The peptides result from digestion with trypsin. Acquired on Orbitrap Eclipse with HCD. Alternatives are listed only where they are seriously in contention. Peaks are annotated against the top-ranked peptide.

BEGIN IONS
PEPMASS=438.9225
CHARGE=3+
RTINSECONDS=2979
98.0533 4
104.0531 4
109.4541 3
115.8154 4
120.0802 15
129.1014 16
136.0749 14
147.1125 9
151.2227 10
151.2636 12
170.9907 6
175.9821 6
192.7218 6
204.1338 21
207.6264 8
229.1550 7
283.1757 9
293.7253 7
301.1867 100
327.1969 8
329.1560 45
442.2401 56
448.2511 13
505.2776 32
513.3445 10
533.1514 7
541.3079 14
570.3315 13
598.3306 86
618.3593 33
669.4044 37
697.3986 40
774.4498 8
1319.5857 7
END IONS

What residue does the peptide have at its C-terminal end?
Lysine, K.

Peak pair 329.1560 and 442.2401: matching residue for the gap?
The residue mass of leucine or isoleucine (L/I) is 113.0841, which matches the gap of 113.0841.

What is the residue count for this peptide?
Number of residues: 13.

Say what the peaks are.
147.1125 → y1
204.1338 → y2
301.1867 → y3
448.2511 → y4
505.2776 → y5
618.3593 → y6
774.4498 → y8
329.1560 → b3
442.2401 → b4
541.3079 → b5
598.3306 → b6
697.3986 → b7
129.1014 → y1-H2O
283.1757 → y3-H2O
570.3315 → a6
669.4044 → a7
120.0802 → immonium F

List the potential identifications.
RGDIVGVIGFPGK
Probability correct: 99%

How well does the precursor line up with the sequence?
That is an error of +0.1 ppm, since the calculated m/z is 438.9225.

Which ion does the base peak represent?
m/z 301.1867 represents y3, namely the last 3 residues (PGK), charge 1+.

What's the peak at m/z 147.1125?
m/z 147.1125, ion y1, the last residue (K), charge 1+.